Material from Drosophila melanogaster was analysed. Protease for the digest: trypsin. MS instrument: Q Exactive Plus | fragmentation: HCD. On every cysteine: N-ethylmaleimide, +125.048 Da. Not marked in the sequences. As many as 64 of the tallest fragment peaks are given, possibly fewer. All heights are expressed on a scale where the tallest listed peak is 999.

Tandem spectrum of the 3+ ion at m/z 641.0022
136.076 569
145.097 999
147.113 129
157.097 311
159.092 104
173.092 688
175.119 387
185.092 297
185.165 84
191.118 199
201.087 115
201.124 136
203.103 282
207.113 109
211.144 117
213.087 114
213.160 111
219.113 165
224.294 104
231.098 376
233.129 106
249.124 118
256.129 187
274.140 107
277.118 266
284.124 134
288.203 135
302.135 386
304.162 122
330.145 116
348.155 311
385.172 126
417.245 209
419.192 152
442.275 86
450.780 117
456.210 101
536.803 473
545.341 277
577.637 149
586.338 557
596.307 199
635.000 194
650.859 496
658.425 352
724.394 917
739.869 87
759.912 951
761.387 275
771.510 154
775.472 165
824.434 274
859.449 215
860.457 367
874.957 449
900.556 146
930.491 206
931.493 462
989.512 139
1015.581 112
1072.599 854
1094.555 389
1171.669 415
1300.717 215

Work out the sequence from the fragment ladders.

Since the precursor at m/z 641.0022 has charge 3+, its neutral mass is 1919.985 Da.

For the y series, read from the C-terminus and start from water plus a proton (19.018):
y1 175.119: +156.101 = R
y2 304.162: +129.043 = E
y3 417.245: +113.083 = L/I
y4 545.341: +128.096 = K
y5 658.425: +113.084 = L/I
y6 771.510: +113.085 = L/I
y7 900.556: +129.046 = E
y8 1015.581: +115.025 = D
y9 1072.599: +57.018 = G
y10 1171.669: +99.070 = V
y11 1300.717: +129.048 = E
What is left from the last y ion to MH+: 620.28 = a gap (residues unknown)

Reading from the N-terminal end, the b series starts at a proton (1.007):
b2 173.092: +172.085 = a gap (could be A + T, in either order)
b3 274.140: +101.048 = T

Given the precursor mass, the b ion at 274.140 and the y ion at 1300.717 break bonds that are 347.14 apart: a gap (residues unknown)

Partial sequence: {172.085}T{347.14}EVGDELLKLER. L stands for leucine or isoleucine, which have the same mass.

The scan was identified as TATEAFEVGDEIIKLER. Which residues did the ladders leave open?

The gap of 172.085 is TA, calculated 172.085.
The gap of 347.14 is EAF, calculated 347.148.
Its calculated mass is 1919.984 Da, and the precursor gives 1919.985.

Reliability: very high
Peak identities: 145.097 a2, 759.912 y13 2+, 724.394 y12 2+, 1072.599 y9, 173.092 b2, 586.338 y10 2+, 650.859 y11 2+, 536.803 y9 2+, 874.957 y15 2+, 1171.669 y10, 175.119 y1, 302.135 int ATE, 231.098 int TE, 658.425 y5, 348.155 int EAF, 157.097 int VG, 203.103 int TE-CO, 545.341 y4, 824.434 y14 2+, 277.118 int FE, 1300.717 y11, 417.245 y3, 191.118 int AF-CO, 635.000 prec-H2O 3+, 256.129 b3-H2O, 219.113 int AF, 771.510 y6, 900.556 y7, 284.124 int ATE-H2O, 385.172 b4-H2O, 304.162 y2, 249.124 int FE-CO, 450.780 y7 2+, 330.145 int EAF-H2O, 201.087 int EA, 213.087 int TE-H2O, 1015.581 y8, 274.140 b3, 456.210 b5-H2O